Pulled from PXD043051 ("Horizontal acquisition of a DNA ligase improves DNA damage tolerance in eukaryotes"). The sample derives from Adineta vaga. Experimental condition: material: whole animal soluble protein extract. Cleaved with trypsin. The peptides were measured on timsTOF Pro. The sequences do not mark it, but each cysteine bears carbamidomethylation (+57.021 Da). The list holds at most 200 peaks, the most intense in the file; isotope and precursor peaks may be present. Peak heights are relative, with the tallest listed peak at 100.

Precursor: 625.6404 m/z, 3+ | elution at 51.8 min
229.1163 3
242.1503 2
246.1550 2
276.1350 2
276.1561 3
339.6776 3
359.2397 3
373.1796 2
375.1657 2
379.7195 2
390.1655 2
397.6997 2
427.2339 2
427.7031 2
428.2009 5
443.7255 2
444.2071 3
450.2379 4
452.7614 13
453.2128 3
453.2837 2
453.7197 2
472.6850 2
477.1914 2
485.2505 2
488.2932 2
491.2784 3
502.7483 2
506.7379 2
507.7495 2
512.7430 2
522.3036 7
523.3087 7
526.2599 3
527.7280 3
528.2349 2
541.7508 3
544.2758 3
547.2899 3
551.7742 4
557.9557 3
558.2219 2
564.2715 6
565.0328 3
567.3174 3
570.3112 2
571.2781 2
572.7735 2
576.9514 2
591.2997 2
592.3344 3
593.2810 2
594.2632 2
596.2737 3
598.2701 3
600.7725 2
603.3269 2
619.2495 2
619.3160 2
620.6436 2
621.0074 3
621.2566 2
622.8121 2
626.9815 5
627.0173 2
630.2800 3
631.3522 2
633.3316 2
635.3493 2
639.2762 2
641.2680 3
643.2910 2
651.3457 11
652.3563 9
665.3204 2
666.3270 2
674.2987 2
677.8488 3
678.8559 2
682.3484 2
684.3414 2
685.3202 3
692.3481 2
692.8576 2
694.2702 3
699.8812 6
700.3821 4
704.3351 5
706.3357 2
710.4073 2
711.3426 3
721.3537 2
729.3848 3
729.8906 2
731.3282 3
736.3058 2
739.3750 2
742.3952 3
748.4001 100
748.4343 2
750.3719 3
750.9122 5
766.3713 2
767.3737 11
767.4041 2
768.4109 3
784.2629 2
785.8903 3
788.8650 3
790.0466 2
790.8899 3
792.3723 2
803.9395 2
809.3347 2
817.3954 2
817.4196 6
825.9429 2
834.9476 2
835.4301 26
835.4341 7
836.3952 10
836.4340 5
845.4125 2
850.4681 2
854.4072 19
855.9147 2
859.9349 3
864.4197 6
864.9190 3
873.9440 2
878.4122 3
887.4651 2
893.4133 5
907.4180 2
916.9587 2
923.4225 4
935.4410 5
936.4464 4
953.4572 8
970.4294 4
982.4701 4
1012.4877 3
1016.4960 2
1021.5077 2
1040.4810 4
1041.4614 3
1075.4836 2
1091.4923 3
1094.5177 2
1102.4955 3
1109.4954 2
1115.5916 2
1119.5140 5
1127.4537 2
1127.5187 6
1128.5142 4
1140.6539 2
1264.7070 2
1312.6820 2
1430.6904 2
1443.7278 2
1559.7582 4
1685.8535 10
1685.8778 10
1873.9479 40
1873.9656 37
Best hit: KYTGPYGSWSPEYLAR
Probability: 0.99
Mods: none; Elemental formula: C88H123N21O25; Calculated mass: 1873.8999 Da; Error: -0.3 ppm; Explained intensity: 35%; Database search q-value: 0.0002; Measured neutral mass: 1873.899 Da; Residues the ladder does not order: K1-Y2, T3-G4, Y6-G7, A15-R16
Matched peaks:
y6 748.4001
y7 835.4301
b8 854.4072
b7 767.3737
y5 651.3457
b8-H2O 836.3952
y4 522.3036
b10++ 564.2715
b10 1127.5187
y7-H2O 817.4196
y12-H2O++ 704.3351
y7 M+1 836.4340
b10 M+1 1128.5142
b9 1040.4810
b4 450.2379
a9 1012.4877
b5 547.2899
y3 359.2397
int. PEY 390.1655
b8++ 427.7031
y2 246.1550
y14++ 792.3723
y5-H2O 633.3316
b6-H2O 692.3481
y8-NH3++ 502.7483
y8 1021.5077
int. GPYG 375.1657
a7 739.3750
b10-H2O 1109.4954